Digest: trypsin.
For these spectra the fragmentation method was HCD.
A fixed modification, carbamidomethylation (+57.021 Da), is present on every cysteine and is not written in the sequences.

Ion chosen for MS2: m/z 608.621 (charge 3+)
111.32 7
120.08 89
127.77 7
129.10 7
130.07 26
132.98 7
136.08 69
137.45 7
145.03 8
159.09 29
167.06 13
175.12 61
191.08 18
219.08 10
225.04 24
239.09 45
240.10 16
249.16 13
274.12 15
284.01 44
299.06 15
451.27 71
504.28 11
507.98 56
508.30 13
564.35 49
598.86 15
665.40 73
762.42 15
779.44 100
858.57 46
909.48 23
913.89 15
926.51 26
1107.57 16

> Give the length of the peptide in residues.
The peptide is 14 residues long.

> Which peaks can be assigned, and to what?
immonium F at 120.08, immonium Y at 136.08, immonium W at 159.09, y1 at 175.12, a2 at 191.08, b2 at 219.08, int. WS at 274.12, y3 at 451.27, y4 at 564.35, y5 at 665.40, y6-NH3 at 762.42, y6 at 779.44, y7-NH3 at 909.48, y7 at 926.51

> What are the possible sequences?
MSYDWSQFNTLYLR
Confidence: high, 99%
Could also be: none

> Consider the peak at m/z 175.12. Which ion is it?
The peak at m/z 175.12 belongs to y1, i.e. the last residue (R), charge 1+.

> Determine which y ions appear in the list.
y1, y3, y4, y5, y6 and y7.

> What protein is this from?
Complex I intermediate-associated protein 30, mitochondrial (NDUFAF1, Q9Y375), residues 198 to 211.